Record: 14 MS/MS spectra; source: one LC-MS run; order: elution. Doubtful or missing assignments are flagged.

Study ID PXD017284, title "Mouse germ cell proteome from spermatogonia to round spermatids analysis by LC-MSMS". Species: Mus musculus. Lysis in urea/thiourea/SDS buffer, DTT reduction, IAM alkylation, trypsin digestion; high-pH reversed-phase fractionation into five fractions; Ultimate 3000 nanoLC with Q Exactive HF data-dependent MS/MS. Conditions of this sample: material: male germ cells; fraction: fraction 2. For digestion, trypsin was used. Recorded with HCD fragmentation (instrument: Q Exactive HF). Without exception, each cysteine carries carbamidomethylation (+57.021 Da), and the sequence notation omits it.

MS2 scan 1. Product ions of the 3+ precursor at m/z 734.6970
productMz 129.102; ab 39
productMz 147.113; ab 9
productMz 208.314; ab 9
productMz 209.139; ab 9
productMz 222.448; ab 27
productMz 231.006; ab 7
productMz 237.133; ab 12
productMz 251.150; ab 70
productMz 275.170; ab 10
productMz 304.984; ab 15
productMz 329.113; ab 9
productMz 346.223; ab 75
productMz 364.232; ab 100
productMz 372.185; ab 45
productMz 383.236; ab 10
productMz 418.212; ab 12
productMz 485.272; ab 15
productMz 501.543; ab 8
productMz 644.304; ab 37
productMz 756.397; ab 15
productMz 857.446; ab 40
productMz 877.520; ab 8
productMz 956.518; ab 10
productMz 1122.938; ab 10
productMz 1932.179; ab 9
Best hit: KSMAPEPTQSSTVTSSAQHVK at M+1
Conf.: highly likely, 90%
Mods: none
Calculated mass: 2200.0794 Da
Backbone bonds with an ion: 7 of 20
Protein: Bridge-like lipid transfer protein family member 3B (Bltp3b, A2RSJ4)
Species: Mus musculus
Ion assignments:
857.446  y8
129.102  y1-H2O
644.304  b6
756.397  y7
418.212  b4
383.236  y3
956.518  y9
147.113  y1

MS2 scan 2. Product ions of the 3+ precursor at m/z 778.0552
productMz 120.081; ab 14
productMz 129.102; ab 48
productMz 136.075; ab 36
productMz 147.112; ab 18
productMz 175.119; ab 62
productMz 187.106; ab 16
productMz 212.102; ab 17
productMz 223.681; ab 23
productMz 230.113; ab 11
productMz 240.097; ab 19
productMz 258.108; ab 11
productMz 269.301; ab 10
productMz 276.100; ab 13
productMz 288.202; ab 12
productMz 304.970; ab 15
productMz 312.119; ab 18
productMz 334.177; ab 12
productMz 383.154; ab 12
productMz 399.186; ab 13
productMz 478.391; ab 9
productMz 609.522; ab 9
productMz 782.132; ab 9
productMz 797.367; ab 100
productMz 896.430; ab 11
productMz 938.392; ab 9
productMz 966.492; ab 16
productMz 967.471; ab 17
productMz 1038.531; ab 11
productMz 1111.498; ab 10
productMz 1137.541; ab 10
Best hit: QEAAQLDRPGQGIAVPMGEAHR at M+1
Conf.: highly likely, 90%
Mods: none
Calculated mass: 2330.1550 Da
Backbone bonds with an ion: 6 of 21
Protein: Solute carrier family 38 member 10 (Slc38a10, Q5I012)
Species: Mus musculus
Ion assignments:
797.367  y7
175.119  y1
240.097  b2-H2O
312.119  b3-NH3
967.471  y9
966.492  y18^2
399.186  y7^2
383.154  b4-NH3
896.430  y8
258.108  b2
230.113  a2

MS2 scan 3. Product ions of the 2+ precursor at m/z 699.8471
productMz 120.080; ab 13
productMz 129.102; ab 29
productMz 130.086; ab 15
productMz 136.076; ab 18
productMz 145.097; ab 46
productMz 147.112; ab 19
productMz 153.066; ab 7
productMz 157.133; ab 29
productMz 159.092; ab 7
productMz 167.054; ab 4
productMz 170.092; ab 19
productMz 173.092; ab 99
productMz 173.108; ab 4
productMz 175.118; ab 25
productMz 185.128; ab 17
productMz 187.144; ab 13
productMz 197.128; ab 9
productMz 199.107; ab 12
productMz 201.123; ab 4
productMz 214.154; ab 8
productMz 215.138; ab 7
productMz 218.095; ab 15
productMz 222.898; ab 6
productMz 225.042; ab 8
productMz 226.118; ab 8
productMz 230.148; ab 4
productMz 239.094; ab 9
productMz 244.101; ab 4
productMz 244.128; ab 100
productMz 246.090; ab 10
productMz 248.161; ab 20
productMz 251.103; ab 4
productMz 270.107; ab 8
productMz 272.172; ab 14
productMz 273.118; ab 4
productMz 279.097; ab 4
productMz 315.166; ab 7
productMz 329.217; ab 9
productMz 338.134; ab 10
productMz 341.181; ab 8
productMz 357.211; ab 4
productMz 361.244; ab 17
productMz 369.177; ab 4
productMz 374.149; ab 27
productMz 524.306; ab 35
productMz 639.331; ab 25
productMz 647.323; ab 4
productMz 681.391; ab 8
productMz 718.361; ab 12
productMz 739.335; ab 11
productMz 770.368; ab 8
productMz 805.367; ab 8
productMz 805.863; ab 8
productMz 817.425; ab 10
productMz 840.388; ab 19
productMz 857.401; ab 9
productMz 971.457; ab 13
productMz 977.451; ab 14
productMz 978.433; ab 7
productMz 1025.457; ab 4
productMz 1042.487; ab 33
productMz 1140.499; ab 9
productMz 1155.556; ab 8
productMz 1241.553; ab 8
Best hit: TAAIANSMN[Deamidated]YLTK
Conf.: almost certain, 99%
Mods: deamidation on N9
Calculated mass: 1397.6861 Da
Mass error: -4.6 ppm
Backbone bonds with an ion: 11 of 12
Protein: UDP-glucose:glycoprotein glucosyltransferase 1 (Uggt1, Q6P5E4)
Species: Mus musculus
Ion assignments:
244.128  b3
173.092  b2
145.097  a2
524.306  y4
1042.487  y9
157.133  int. AI-CO
129.102  y1-H2O
639.331  y5
248.161  y2
147.112  y1
840.388  y7-NH3
136.076  imm. Y
185.128  int. AI
361.244  y3
130.086  y1-NH3
971.457  y8
187.144  int. LT-CO
329.217  a4
857.401  y7
197.128  int. LT-H2O
770.368  y6
1155.556  y10
226.118  b3-H2O
215.138  int. LT
357.211  b4
273.118  int. ANS
251.103  int. N[Deamidated]Y-CO
230.148  y2-H2O
1025.457  y9-NH3
279.097  int. N[Deamidated]Y

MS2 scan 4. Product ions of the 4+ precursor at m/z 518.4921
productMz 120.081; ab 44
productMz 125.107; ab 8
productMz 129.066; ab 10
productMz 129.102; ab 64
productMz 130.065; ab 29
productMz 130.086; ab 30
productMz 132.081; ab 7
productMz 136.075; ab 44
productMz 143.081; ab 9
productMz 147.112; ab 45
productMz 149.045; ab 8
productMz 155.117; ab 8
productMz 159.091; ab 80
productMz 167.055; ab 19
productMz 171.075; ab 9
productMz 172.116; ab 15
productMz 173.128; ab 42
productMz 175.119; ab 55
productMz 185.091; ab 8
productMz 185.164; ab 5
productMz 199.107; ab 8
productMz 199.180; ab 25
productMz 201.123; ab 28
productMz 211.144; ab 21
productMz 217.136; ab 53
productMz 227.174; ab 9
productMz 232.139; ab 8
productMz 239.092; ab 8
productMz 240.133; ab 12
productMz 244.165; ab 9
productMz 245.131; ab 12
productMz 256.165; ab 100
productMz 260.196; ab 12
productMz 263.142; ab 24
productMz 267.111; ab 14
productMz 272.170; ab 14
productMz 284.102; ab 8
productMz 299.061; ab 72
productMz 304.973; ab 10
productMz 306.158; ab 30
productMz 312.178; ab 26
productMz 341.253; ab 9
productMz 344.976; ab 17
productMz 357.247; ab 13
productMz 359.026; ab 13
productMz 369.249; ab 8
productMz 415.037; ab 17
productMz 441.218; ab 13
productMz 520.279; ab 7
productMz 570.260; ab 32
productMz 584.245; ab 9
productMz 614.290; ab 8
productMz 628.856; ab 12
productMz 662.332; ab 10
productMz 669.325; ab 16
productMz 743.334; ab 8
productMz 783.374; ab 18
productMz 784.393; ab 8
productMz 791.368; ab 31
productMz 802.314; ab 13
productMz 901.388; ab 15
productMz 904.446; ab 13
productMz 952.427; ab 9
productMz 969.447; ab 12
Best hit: LSPGYHESMVWNVEEHR at M+1
Conf.: almost certain, 99%
Mods: none
Calculated mass: 2068.9425 Da
Backbone bonds with an ion: 8 of 16
Protein: Protein O-mannosyl-transferase 1 (Pomt1, Q8R2R1)
Species: Mus musculus
Ion assignments:
159.091  imm. W
175.119  y1
136.075  imm. Y
173.128  a2
570.260  y4
201.123  b2
312.178  y2
783.374  y6
669.325  y5
441.218  y3
969.447  y7
584.245  int. PGYHE
952.427  y7-NH3

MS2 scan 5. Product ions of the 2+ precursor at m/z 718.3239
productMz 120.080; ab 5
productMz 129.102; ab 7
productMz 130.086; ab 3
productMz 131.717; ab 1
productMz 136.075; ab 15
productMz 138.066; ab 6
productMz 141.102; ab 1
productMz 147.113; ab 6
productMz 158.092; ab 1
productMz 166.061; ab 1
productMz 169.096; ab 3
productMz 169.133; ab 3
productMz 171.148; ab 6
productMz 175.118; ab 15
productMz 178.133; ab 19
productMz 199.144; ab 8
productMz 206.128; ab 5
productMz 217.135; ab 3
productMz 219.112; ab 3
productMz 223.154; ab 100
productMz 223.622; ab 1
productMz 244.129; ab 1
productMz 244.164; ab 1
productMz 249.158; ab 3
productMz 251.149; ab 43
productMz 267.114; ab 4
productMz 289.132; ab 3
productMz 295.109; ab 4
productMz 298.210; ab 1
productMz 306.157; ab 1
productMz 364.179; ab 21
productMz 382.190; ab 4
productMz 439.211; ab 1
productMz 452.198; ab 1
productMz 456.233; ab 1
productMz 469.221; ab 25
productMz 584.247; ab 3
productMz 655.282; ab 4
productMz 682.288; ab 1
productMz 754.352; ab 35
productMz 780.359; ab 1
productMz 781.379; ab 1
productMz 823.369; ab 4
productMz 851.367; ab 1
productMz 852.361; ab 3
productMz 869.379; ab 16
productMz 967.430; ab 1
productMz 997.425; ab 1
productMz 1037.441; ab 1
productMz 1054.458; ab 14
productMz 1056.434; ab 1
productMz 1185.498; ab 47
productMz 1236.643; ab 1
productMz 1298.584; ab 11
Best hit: HIMGQN[Deamidated]VADYMR
Conf.: almost certain, 99%
Mods: deamidation on N6
Calculated mass: 1434.6384 Da
Mass error: -3.6 ppm
Backbone bonds with an ion: 11 of 11
Protein: Large ribosomal subunit protein uL18 (Rpl5, P47962)
Species: Mus musculus
Ion assignments:
223.154  a2
1185.498  y10
251.149  b2
754.352  y6
469.221  y3
364.179  b3-H2O
869.379  y7
175.118  y1
136.075  imm. Y
1054.458  y9
1298.584  y11
295.109  int. YM
382.190  b3
267.114  int. YM-CO
655.282  y5
289.132  y2-NH3
584.247  y4
306.157  y2
1037.441  y9-NH3
158.092  y1-NH3
967.430  b9
851.367  y7-H2O
452.198  y3-NH3
439.211  b4

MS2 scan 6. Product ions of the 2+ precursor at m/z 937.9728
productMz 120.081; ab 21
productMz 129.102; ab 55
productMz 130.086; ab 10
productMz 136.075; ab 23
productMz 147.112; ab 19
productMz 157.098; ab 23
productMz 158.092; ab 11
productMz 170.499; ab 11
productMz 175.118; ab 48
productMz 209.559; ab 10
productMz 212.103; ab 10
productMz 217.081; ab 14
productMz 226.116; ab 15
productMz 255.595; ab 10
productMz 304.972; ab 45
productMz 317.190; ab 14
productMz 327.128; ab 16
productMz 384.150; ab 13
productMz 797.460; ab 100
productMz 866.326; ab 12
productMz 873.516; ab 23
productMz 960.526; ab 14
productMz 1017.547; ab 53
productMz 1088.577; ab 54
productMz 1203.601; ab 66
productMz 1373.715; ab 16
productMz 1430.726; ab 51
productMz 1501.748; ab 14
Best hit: VGSEAGGLDAGYPQLAAAAR at M+1
Conf.: almost certain, 99%
Mods: none
Calculated mass: 1872.9330 Da
Backbone bonds with an ion: 11 of 19
Protein: Peptide chain release factor 1-like, mitochondrial (Mtrf1l, Q8BJU9)
Species: Mus musculus
Ion assignments:
797.460  y8
1203.601  y12
129.102  a2
1088.577  y11
1017.547  y10
1430.726  y15
175.118  y1
136.075  imm. Y
157.098  b2
1373.715  y14
226.116  b3-H2O
317.190  y3
960.526  y9
1501.748  y16
217.081  int. SE
158.092  y1-NH3

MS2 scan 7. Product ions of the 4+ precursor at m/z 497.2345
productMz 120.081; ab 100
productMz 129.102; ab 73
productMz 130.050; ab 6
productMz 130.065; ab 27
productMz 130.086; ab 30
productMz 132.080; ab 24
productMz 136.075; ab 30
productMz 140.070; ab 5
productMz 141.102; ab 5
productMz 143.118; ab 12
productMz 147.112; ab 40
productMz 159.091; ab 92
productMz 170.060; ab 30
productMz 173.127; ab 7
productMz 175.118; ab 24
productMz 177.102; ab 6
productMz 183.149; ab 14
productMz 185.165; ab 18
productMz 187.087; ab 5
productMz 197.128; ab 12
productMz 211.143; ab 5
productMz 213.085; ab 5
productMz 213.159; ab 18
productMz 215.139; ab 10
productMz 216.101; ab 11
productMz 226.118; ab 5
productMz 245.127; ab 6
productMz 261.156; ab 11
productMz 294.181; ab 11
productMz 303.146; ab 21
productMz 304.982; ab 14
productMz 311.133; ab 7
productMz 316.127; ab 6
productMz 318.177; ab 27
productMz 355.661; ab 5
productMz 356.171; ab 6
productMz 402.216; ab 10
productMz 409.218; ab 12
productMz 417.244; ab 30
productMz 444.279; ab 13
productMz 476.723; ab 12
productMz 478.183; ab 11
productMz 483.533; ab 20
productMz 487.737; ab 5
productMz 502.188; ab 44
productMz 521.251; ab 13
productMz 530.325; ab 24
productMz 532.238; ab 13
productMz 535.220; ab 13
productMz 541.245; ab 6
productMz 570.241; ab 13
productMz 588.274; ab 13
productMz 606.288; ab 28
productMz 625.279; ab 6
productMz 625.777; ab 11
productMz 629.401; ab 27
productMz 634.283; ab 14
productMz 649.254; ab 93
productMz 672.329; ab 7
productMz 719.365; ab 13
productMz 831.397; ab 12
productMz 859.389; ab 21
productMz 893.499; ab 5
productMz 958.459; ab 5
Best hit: KGFSEGLWEIENNPTVK + a calcium ion in place of two protons (+37.947 Da) (site open)
Conf.: about even, 40%
Lower-ranked matches: anything else (about even, 60%)
Ion assignments:
120.081  imm. F
159.091  imm. W
129.102  y1-H2O
147.112  y1
130.086  y1-NH3
606.288  b6
634.283  y10^2
444.279  y4
719.365  b7
588.274  b6-H2O
532.238  b5-NH3
476.723  y8^2
625.777  y10-NH3^2
402.216  b4-H2O
625.279  y10-H2O^2
541.245  y9^2

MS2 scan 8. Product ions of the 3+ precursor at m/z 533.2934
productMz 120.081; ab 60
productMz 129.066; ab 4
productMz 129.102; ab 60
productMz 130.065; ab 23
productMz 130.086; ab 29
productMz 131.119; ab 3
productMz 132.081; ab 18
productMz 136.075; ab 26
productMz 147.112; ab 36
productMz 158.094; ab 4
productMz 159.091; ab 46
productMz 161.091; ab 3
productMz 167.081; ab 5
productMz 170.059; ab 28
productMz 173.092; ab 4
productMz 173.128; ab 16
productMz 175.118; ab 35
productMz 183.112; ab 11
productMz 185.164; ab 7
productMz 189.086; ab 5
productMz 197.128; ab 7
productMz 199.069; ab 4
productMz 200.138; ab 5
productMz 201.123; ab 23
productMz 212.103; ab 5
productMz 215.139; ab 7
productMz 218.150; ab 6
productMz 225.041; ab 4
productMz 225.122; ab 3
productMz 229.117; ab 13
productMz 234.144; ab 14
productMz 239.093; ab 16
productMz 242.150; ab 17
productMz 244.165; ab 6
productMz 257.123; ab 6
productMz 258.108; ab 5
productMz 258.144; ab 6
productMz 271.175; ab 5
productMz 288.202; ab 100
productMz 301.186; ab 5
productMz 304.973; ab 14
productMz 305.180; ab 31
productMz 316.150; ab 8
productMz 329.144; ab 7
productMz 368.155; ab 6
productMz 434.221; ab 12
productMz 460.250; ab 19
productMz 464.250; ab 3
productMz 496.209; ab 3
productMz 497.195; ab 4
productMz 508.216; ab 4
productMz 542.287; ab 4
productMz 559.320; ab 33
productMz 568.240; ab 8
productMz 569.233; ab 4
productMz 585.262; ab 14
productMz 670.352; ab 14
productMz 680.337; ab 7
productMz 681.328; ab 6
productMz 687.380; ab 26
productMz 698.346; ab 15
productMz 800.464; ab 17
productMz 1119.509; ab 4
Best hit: QQQEALVLQVGDLR at M+1
Conf.: almost certain, 99%
Mods: none
Calculated mass: 1595.8631 Da
Backbone bonds with an ion: 9 of 13
Protein: TATA element modulatory factor (Tmf1, B9EKI3)
Species: Mus musculus
Ion assignments:
288.202  y2
175.118  y1
559.320  y5
687.380  y6
460.250  y4
800.464  y7
698.346  b6
670.352  y6-NH3
585.262  b5
568.240  b5-NH3
329.144  int. QEA
680.337  b6-H2O
257.123  b2
368.155  b3-NH3
681.328  b6-NH3
271.175  y2-NH3
497.195  b4-NH3
542.287  y5-NH3
158.094  y1-NH3
496.209  b4-H2O

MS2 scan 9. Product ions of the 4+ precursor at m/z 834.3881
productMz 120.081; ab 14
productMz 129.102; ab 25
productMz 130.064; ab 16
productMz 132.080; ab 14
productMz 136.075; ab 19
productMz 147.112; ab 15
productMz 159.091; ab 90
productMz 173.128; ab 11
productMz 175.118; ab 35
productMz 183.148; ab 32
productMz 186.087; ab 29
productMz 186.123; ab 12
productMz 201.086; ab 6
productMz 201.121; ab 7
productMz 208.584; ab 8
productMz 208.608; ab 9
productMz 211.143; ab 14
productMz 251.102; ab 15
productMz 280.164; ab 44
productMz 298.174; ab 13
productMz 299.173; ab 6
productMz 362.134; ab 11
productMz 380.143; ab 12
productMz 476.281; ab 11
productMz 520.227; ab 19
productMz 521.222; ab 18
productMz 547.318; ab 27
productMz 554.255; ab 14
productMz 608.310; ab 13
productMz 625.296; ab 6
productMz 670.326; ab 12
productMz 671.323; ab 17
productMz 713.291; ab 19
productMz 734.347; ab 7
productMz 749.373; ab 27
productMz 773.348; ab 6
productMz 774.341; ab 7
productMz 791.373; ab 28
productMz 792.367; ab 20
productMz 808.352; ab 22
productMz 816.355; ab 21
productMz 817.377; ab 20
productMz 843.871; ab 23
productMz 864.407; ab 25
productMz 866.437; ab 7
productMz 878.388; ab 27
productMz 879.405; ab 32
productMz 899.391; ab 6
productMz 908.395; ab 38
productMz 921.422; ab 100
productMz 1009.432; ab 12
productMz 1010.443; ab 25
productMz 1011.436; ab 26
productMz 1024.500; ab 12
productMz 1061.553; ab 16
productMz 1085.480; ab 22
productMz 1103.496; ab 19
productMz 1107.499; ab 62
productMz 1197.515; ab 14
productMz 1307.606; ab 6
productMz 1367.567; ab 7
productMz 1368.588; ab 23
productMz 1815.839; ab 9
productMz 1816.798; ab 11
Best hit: EAWGIHGHQSPPSCAAEPISIWGDSDASTLR at M+2
Conf.: highly likely, 90%
Mods: only the fixed ones
Calculated mass: 3331.5316 Da
Backbone bonds with an ion: 13 of 30
Protein: Predicted gene 4779 (Gm4779, A0A1B0GR91)
Species: Mus musculus
Ion assignments:
921.422  y9
159.091  imm. W
1107.499  y10
280.164  int. PIS-H2O
908.395  b17^2
175.118  y1
183.148  int. PI-CO
749.373  y7
547.318  y5
864.407  y8
843.871  b16^2
808.352  b15^2
1085.480  b10-H2O
1103.496  b10
554.255  y10^2
211.143  int. PI
298.174  int. PIS
186.123  y3-H2O^2
476.281  y4
173.128  int. IS-CO
201.121  int. IS
899.391  b17-H2O^2
1307.606  y12
201.086  b2

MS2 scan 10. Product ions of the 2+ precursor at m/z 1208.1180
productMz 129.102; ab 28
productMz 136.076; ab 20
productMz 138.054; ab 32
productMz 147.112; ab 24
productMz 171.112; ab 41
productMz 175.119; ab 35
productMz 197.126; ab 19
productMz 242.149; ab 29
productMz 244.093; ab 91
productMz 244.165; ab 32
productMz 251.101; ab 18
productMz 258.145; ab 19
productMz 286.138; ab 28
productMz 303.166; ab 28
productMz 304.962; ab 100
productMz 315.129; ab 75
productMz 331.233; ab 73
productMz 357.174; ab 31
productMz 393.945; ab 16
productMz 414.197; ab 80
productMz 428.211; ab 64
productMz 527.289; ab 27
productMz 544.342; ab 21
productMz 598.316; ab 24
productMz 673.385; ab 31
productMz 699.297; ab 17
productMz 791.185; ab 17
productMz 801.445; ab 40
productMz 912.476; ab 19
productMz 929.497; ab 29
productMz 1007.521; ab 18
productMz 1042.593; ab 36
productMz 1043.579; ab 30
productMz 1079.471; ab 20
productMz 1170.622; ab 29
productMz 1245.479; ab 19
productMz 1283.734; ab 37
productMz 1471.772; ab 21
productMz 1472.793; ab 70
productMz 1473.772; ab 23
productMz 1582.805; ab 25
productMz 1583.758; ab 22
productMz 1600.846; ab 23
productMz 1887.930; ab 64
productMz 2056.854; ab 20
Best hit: VADQIASEQ[Deamidated]GMLQLQQENVALK at M+1
Conf.: about even, 55%
Lower-ranked matches: VADQIASEQGMLQLQQENVALK at M+2 (less likely, 30%); anything else (less likely, 15%)
The 1 Da shift has two readings: isotope or deamidation.
Protein: Golgin subfamily A member 1 (Golga1, Q9CW79)
Species: Mus musculus
Ion assignments (best match):
244.093  int. DQ
414.197  b4
315.129  int. ADQ
331.233  y3
428.211  int. ADQI
1887.930  y17
171.112  b2
801.445  y7
1283.734  y11
1042.593  y9
673.385  y6
357.174  int. DQI
929.497  y8
242.149  int. QI
286.138  b3
129.102  y1-H2O
527.289  b5
1582.805  y14-H2O
147.112  y1
598.316  b6
1600.846  y14
544.342  y5
1471.772  y13
258.145  a3
912.476  y8-NH3

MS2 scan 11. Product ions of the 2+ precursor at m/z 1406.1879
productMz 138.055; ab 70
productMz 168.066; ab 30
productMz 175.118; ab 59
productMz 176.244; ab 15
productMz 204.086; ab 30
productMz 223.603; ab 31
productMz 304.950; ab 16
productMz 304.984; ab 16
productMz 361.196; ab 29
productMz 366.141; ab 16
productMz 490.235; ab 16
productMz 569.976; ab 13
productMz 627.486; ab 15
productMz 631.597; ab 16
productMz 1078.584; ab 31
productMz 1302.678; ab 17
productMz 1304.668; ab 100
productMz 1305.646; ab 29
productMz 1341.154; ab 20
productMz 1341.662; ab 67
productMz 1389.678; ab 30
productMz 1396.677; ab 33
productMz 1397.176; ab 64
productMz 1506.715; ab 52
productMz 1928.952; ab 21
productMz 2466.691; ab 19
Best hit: EPNAQVSRPIPDIGGGYIPTEEEWR at M+1
Conf.: highly likely, 90%
Mods: none
Calculated mass: 2809.3671 Da
Backbone bonds with an ion: 6 of 24
Protein: OCIA domain-containing protein 1 (Ociad1, Q9CRD0)
Species: Mus musculus
Ion assignments:
1304.668  b12
1341.662  y24^2 isotope
1397.176  precursor-NH3^2
175.118  y1
1506.715  y13
1396.677  precursor-H2O^2
361.196  y2
1928.952  y17
1341.154  y24^2
490.235  y3

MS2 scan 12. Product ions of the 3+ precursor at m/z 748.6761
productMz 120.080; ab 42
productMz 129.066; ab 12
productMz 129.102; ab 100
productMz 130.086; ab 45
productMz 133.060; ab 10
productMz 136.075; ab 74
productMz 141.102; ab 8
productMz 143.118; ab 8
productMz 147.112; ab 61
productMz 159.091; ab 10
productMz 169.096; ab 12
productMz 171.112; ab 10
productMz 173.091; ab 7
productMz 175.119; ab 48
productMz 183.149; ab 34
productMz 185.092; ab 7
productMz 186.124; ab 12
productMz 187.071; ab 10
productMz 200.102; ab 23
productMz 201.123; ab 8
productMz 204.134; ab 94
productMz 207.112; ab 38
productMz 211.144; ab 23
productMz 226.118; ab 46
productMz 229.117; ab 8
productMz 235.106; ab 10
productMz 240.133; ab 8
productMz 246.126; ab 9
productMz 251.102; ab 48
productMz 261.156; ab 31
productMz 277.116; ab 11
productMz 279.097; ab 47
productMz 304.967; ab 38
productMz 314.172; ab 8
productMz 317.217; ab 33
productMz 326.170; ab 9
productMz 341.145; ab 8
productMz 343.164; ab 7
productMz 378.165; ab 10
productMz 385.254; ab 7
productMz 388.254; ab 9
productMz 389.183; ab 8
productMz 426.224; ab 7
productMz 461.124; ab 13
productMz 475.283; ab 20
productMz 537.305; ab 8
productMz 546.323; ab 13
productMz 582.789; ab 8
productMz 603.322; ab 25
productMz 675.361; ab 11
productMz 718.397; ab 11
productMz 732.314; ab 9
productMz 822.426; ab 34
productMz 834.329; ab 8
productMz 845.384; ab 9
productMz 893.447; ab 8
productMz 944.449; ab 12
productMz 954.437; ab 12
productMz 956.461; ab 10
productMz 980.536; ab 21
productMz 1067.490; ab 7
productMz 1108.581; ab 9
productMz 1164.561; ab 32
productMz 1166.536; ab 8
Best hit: VSECEASAMLPLECQYLNK at M+2
Conf.: highly likely, 85%
Lower-ranked matches: anything else (less likely, 15%)
Mods: only the fixed ones
Calculated mass: 2241.0116 Da
Backbone bonds with an ion: 6 of 18
Protein: Negative elongation factor A (Nelfa, Q8BG30)
Species: Mus musculus
Ion assignments:
129.102  y1-H2O
136.075  imm. Y
147.112  y1
130.086  y1-NH3
1164.561  y9
261.156  y2
954.437  y7
169.096  b2-H2O
834.329  b8
582.789  y9^2
537.305  y4

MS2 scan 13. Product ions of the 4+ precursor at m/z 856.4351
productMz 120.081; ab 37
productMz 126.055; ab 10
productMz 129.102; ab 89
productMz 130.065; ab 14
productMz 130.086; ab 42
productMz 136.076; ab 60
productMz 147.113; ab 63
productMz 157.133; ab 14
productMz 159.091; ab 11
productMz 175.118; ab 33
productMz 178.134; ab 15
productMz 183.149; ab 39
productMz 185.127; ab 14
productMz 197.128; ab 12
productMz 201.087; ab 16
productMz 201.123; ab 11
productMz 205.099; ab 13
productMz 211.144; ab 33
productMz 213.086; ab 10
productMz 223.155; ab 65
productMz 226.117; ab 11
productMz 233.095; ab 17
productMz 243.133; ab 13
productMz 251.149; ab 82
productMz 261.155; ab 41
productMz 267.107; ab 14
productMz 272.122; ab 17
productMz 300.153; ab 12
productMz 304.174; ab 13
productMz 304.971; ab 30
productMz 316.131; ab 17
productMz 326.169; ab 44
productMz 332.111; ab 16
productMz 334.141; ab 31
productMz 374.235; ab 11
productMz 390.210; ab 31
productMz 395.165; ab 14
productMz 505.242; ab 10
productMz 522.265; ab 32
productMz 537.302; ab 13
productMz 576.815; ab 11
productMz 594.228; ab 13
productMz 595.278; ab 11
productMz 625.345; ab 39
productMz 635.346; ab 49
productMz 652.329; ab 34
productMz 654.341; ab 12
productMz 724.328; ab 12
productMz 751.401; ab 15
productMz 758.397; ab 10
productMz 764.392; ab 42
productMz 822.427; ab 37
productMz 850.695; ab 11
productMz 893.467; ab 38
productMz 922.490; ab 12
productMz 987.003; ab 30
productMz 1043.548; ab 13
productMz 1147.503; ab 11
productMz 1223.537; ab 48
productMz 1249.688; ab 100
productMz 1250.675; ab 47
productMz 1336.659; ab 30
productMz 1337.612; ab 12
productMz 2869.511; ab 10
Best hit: HLAEALEQTDDIIETVQHEPPPARPLSTGEK at M+1
Conf.: highly likely, 90%
Mods: none
Calculated mass: 3420.7161 Da
Backbone bonds with an ion: 14 of 30
Protein: Predicted gene, 61616 (Gm61616, A0ABA7IXC9)
Species: Mus musculus
Ion assignments:
1249.688  y12
129.102  y1-H2O
251.149  b2
223.155  a2
147.113  y1
635.346  b6
1223.537  b11
130.086  y1-NH3
764.392  b7
183.149  int. PL-CO
625.345  y12^2
822.427  y15^2
211.144  int. PL
522.265  b5
987.003  y18^2
272.122  int. AEA
201.087  int. AE
185.127  int. LA
157.133  int. LA-CO
395.165  int. QHE
267.107  int. HE
243.133  int. LE
1043.548  y19^2
304.174  b3-H2O
922.490  y17^2
201.123  int. TV
226.117  b4^2
576.815  y11^2
758.397  y14^2

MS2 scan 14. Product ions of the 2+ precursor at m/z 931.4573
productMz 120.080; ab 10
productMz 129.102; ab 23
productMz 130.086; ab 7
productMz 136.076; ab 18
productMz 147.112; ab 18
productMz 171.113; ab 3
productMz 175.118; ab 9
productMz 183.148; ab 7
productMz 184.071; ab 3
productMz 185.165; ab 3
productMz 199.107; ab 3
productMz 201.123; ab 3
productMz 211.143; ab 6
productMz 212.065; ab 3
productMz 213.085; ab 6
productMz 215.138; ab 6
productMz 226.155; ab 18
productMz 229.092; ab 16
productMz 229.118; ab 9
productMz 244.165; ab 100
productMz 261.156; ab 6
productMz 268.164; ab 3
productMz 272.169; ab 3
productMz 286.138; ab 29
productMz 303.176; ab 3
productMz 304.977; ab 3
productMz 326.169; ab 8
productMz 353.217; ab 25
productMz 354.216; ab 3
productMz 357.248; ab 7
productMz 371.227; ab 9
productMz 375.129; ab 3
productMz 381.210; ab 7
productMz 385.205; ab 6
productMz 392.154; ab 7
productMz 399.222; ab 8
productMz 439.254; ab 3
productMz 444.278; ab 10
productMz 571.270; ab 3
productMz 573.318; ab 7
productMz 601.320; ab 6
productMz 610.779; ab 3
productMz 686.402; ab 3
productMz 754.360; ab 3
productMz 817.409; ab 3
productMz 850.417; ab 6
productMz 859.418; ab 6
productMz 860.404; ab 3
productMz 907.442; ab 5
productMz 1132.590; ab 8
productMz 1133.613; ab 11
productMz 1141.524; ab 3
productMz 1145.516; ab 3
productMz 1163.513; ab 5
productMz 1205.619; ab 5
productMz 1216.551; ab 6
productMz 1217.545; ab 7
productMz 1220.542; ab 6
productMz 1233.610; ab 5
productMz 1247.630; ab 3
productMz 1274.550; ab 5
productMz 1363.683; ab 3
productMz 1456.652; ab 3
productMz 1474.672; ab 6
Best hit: NNYEALN[Deamidated]SQLLDELPK
Conf.: about even, 50%
Lower-ranked matches: NNYEALNSQ[Deamidated]LLDELPK (less likely, 20%); anything else (less likely, 30%)
Ion assignments (best match):
244.165  y2
129.102  y1-H2O
136.076  imm. Y
147.112  y1
226.155  y2-H2O
229.092  b2
357.248  y3
130.086  y1-NH3
392.154  b3
601.320  y5
375.129  b3-NH3
817.409  y14^2
212.065  b2-NH3